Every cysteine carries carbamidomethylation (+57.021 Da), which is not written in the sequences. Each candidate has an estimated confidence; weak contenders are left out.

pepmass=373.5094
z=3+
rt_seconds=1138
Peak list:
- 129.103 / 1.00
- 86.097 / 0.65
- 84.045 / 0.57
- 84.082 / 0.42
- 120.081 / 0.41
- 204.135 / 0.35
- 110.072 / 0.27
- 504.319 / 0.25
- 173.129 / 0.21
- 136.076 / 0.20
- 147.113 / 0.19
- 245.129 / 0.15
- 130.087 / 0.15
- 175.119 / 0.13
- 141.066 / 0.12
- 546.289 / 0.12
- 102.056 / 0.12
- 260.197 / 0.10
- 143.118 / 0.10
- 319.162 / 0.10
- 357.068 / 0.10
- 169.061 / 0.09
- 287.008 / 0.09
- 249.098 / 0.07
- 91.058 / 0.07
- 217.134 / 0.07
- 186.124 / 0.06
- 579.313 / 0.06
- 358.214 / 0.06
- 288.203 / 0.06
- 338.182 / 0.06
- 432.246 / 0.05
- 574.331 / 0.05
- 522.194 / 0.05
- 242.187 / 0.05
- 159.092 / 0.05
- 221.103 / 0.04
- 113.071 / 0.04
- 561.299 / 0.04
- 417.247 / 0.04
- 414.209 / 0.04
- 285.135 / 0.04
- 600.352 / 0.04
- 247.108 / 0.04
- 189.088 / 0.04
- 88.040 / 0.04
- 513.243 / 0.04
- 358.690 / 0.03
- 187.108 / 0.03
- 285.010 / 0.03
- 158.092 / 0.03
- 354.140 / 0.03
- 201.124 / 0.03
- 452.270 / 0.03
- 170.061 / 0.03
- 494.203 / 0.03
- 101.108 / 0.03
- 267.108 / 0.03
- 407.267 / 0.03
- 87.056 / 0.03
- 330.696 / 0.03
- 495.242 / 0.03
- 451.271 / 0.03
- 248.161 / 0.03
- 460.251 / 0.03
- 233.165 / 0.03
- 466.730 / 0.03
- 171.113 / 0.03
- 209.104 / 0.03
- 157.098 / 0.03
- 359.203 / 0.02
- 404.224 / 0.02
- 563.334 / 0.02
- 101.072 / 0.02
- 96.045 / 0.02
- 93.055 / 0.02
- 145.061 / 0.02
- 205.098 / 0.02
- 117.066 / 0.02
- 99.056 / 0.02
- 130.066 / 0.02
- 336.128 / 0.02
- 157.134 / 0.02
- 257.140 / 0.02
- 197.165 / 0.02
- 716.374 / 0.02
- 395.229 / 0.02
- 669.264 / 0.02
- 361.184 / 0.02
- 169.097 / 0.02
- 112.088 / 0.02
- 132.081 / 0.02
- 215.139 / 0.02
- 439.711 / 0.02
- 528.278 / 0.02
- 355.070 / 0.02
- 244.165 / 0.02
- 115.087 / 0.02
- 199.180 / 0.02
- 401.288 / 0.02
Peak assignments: 147.11 [y(1)+ +K], 204.14 [y(2)+ +G], 319.16 [y(3)+ +D], 432.25 [y(4)+ +L], 579.31 [y(5)+ +F], 716.37 [y(6)+ +H], 358.69 [y(6)++], 466.73 [y(8)++ +SE], 495.24 [y(9)++ +G], 129.10 [y(1)-H2O+], 130.09 [y(1)-NH3+], 186.12 [y(2)-H2O+], 187.11 [y(2)-NH3+], 561.30 [y(5)-H2O+], 414.21 [y(7)-H2O++], 169.06 [b(2)-H2O+], 522.19 [b(5)-H2O+], 669.26 [b(6)-H2O+], 102.06 [a(1)+], 336.13 [internal SEH-H2O], 354.14 [internal SEH], 513.24 [internal HFLD], 84.05 [imm. E-H2O], 84.08 [imm. K-NH3], 86.10 [imm. L/I], 88.04 [imm. D], 101.11 [imm. K], 110.07 [imm. H], 120.08 [imm. F]
Candidates, best first: {"EGSEHFLDGK": "very strong"}
PTMs: none; Theoretical neutral mass: 1117.5040 Da; Precursor mass error: +2.1 ppm; Backbone bonds with an ion: 8 of 9; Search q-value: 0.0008

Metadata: enzyme=trypsin. Fragmentation type: HCD.